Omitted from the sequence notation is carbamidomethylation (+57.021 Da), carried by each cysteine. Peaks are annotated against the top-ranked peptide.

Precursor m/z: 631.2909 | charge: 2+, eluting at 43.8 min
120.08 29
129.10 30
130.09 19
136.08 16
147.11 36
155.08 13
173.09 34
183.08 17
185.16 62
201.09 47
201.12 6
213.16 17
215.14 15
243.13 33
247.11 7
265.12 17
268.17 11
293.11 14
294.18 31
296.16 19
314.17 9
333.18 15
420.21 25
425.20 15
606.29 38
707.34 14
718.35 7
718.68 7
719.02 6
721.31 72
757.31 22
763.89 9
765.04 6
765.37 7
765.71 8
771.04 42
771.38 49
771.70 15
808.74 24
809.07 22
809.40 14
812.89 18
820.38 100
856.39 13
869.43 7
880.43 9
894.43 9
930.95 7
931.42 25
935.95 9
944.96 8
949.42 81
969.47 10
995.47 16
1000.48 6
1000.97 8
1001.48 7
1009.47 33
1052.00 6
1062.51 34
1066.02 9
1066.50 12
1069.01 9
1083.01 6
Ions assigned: 147.11 -> y1+, 757.31 -> y7+, 856.39 -> y8+, 969.47 -> y9+, 293.11 -> b2+, 129.10 -> y1-H2O+, 130.09 -> y1-NH3+, 265.12 -> a2+, 136.08 -> imm(Y)
Candidate: EYLVGDYSMGK
Estimated confidence: 0.90
Error: -1.9 ppm
Bond coverage: 4 of 10
Precursor neutral mass: 1260.567 Da

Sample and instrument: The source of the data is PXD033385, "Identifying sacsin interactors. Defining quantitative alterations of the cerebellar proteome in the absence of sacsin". The study's record names Homo sapiens and Mus musculus. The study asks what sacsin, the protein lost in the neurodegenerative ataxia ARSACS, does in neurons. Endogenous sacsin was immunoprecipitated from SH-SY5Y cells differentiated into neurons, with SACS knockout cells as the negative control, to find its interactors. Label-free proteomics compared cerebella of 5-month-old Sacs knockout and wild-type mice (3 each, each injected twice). Conditions of this sample: strain: C57BL/6; material: cerebellum; genotype: wild type; extract: whole tissue lysate (8 M urea); method: Orbitrap Exploris 480. Protease: trypsin. Dissociation method: HCD.